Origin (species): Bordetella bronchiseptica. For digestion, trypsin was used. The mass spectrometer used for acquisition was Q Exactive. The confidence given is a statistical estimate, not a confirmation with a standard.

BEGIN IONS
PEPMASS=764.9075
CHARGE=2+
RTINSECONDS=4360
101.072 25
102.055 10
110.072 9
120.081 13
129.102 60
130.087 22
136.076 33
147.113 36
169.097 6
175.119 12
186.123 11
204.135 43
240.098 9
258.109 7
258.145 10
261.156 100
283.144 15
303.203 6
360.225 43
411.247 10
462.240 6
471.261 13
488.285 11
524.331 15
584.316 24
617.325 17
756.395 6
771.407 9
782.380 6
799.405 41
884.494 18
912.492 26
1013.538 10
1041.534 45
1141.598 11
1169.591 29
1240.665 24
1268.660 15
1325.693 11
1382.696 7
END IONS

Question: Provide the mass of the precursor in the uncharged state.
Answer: M = (m/z − 1.00728) × 2 = 1527.800 Da.

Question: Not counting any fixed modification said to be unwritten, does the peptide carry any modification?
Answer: No modification to report.

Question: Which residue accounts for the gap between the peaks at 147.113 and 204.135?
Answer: The distance between the peaks is 57.022, which fits the residue mass of glycine (G), 57.021.

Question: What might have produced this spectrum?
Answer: RINAESQIEQVGGK, confident, 99%

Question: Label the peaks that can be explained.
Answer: 101.072 is immonium Q, 102.055 is immonium E, 129.102 is y1-H2O, 130.087 is y1-NH3, 147.113 is y1, 186.123 is y2-H2O, 204.135 is y2, 240.098 is int EQ-H2O, 258.109 is int EQ, 261.156 is y3, 360.225 is y4, 471.261 is y5-NH3, 488.285 is y5, 584.316 is b5, 617.325 is y6, 756.395 is precursor-NH3++, 771.407 is a7, 782.380 is b7-NH3, 799.405 is b7, 884.494 is a8, 912.492 is b8, 1013.538 is a9, 1041.534 is b9, 1141.598 is a10, 1169.591 is b10, 1240.665 is a11, 1268.660 is b11, 1325.693 is b12, 1382.696 is b13